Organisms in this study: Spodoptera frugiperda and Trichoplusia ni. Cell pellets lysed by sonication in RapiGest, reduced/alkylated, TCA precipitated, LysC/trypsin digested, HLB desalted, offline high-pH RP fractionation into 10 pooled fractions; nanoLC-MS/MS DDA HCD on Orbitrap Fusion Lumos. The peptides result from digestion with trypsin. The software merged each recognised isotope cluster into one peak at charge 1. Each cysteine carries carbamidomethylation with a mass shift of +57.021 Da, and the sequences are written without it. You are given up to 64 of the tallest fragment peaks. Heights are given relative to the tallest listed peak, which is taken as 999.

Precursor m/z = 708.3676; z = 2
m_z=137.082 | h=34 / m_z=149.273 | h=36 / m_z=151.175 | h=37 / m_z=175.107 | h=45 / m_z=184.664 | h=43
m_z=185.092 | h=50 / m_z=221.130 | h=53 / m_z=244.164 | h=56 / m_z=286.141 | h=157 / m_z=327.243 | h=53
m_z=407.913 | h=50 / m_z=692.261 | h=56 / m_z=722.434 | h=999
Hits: {"TTTFQDPRPGAPK": 0.60, "something else": 0.40}
Observed mass: 1414.721 Da
Peak labels:
175.107 → a2
185.092 → b2-H2O
244.164 → y2
286.141 → b3-H2O
722.434 → y7